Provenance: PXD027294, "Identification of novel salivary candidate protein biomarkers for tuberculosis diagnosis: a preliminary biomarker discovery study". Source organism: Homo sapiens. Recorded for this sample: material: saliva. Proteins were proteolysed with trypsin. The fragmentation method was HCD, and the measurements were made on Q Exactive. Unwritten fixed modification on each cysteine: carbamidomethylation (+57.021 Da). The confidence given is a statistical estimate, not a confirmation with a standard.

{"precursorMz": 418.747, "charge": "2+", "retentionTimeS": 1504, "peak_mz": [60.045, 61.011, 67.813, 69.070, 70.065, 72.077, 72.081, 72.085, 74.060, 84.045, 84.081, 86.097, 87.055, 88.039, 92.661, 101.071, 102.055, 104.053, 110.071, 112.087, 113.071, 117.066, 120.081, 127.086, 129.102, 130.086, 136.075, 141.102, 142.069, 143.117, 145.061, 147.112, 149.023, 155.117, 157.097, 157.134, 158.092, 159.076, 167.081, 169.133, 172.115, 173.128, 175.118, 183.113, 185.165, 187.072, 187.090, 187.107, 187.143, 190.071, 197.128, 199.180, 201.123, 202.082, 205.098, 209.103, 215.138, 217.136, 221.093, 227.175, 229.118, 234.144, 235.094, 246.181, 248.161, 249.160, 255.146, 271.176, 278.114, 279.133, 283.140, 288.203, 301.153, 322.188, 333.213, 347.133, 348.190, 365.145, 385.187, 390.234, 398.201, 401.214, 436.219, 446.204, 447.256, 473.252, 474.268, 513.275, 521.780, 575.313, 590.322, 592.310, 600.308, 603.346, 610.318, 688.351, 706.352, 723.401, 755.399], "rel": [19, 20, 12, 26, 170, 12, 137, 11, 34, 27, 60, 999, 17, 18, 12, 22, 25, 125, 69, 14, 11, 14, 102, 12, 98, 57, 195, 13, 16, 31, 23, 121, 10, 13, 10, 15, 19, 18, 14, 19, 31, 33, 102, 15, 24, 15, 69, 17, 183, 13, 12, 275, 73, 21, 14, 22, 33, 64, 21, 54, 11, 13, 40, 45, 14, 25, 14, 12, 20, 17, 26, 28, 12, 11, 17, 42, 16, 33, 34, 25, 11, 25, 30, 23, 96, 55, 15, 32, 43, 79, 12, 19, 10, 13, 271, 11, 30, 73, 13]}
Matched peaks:
m/z 147.112: y1
m/z 447.256: y4
m/z 610.318: y5
m/z 723.401: y6
m/z 227.175: b2
m/z 390.234: b3
m/z 129.102: y1-H2O
m/z 130.086: y1-NH3
m/z 187.107: y2-NH3
m/z 301.153: y3-H2O
m/z 592.310: y5-H2O
m/z 199.180: a2
m/z 84.081: imm(K-NH3)
m/z 86.097: imm(L/I)
m/z 88.039: imm(D)
m/z 136.075: imm(Y)
Potential peptides: {"LLYKDGK": "40%", "ILTQAYK": "40%", "other": "20%"}
Another sequence also explains some of the peaks.
Measured neutral mass: 835.479 Da